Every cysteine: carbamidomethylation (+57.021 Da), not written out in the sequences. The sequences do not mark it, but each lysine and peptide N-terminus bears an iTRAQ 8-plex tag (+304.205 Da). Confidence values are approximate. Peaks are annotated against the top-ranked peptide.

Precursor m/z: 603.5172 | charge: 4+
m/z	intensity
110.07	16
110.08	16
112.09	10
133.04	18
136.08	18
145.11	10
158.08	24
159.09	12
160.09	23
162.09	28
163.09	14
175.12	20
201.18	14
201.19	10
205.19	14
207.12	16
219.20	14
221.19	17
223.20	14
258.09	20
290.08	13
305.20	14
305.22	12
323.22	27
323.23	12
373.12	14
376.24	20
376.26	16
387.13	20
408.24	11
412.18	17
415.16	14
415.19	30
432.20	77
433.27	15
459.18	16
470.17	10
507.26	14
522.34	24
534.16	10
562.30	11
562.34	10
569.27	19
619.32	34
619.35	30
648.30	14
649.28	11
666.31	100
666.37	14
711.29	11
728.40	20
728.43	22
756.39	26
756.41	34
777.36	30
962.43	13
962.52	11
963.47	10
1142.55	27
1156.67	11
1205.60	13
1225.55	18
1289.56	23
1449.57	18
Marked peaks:
- 432.20: y3 +PCR
- 569.27: y4 +H
- 666.31: y5 +P
- 619.35: b3 +AWG
- 756.41: b4 +H
- 507.26: b6²⁺ +PC
- 1142.55: b7 +E
- 1289.56: b8 +M(+15.99)
- 649.28: y5-NH3
- 777.36: y6-NH3
- 387.13: internal PCE
- 110.07: imm. H
- 112.09: imm. R-NH3
- 159.09: imm. W
ID: AWGHPCEM(+15.99)CPAQPHPCR (prob. 98%)
Modified residues: oxidation on M8
Mass error: -4.0 ppm
Cleavages seen: 8 of 16
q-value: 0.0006
From protein: Fibrillin 1 (FBN1, A0ABI7XLN5)
Location: 216-232
Protein's organism: Felis catus
Order not shown by the fragments: A1-G3, P5-C6, C9-Q12, P15-R17

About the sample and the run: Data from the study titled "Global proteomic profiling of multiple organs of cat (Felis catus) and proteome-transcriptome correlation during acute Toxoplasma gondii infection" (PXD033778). Species of origin: Felis catus. Sample details: time: 7 days post-infection. Cleavage enzyme: trypsin. Instrument used: TripleTOF 5600.